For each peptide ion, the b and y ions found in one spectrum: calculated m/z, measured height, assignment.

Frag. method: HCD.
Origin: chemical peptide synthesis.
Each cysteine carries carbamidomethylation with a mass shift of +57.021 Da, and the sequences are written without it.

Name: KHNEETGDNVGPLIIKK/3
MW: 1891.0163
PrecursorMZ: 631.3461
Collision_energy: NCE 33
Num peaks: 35
147.113 14 y(1)
266.161 10 b(2)
275.208 27 y(2)
319.648 2 b(5)(2+)
356.260 15 y(6)(2+)
370.172 4 b(6)(2+)
380.204 5 b(3)
384.771 23 y(7)(2+)
388.292 28 y(3)
398.683 5 b(7)(2+)
434.305 5 y(8)(2+)
456.196 28 b(8)(2+)
501.376 18 y(4)
509.247 6 b(4)
513.218 42 b(9)(2+)
562.752 9 b(10)(2+)
591.263 5 b(11)(2+)
614.460 11 y(5)
638.289 10 b(5)
639.789 5 b(12)(2+)
696.331 3 b(13)(2+)
711.513 40 y(6)
739.337 7 b(6)
752.873 2 b(14)(2+)
768.534 100 y(7)
796.358 5 b(7)
813.938 3 y(15)(2+)
867.603 9 y(8)
882.468 4 y(16)(2+)
911.385 21 b(8)
981.646 6 y(9)
1025.428 38 b(9)
1124.497 6 b(10)
1153.694 3 y(11)
1181.518 6 b(11)

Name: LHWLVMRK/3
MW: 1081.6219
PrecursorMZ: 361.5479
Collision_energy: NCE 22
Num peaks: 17
147.113 3 y(1)
217.631 5 y(3)(2+)
251.150 41 b(2)
267.165 8 y(4)(2+)
303.214 7 y(2)
323.707 3 y(5)(2+)
325.195 2 b(5)(2+)
416.747 53 y(6)(2+)
434.254 82 y(3)
437.230 31 b(3)
468.765 3 b(7)(2+)
485.276 100 y(7)(2+)
533.323 41 y(4)
550.314 30 b(4)
646.407 18 y(5)
649.382 2 b(5)
832.486 7 y(6)

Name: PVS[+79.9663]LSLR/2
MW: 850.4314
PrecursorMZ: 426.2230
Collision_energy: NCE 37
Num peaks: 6
175.119 28 y(1)
197.128 7 b(2)
288.203 5 y(2)
364.127 2 b(3)
375.235 26 y(3)
488.319 100 y(4)

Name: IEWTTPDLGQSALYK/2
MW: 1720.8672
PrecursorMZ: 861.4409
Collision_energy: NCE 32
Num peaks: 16
147.113 10 y(1)
243.134 40 b(2)
310.176 11 y(2)
423.260 5 y(3)
429.213 7 b(3)
530.261 6 b(4)
546.290 23 y(10)(2+)
581.329 8 y(5)
631.309 3 b(5)
766.409 21 y(7)
879.493 30 y(8)
994.520 27 y(9)
1091.573 100 y(10)
1192.621 14 y(11)
1293.668 11 y(12)
1479.748 4 y(13)

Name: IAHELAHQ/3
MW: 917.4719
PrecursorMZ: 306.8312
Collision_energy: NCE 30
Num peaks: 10
147.076 94 y(1)
284.135 89 y(2)
322.187 28 b(3)
355.172 33 y(3)
367.683 82 y(6)(2+)
403.201 22 y(7)(2+)
451.230 100 b(4)
468.257 26 y(4)
597.299 49 y(5)
734.358 2 y(6)

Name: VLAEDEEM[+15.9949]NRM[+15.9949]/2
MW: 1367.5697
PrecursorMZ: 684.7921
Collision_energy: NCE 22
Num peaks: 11
166.053 23 y(1)
213.160 100 b(2)
284.197 36 b(3)
322.154 9 y(2)
413.239 18 b(4)
436.197 14 y(3)
528.266 14 b(5)
583.233 9 y(4)
657.309 5 b(6)
712.275 9 y(5)
956.345 5 y(7)

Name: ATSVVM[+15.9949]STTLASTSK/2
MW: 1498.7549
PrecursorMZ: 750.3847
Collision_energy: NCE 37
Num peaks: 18
147.113 20 y(1)
173.092 40 b(2)
234.145 40 y(2)
260.124 25 b(3)
335.193 42 y(3)
359.193 24 b(4)
422.225 91 y(4)
458.261 5 b(5)
493.262 89 y(5)
521.758 5 y(10)(2+)
571.292 2 y(11)(2+)
606.346 42 y(6)
707.393 49 y(7)
808.441 40 y(8)
895.473 100 y(9)
1042.509 55 y(10)
1141.577 29 y(11)
1240.645 2 y(12)

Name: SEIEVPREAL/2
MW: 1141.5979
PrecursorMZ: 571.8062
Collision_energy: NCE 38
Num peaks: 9
132.102 3 y(1)
217.082 68 b(2)
330.166 12 b(3)
459.209 5 b(4)
488.283 5 y(4)
585.336 100 y(5)
684.404 55 y(6)
813.446 73 y(7)
926.531 35 y(8)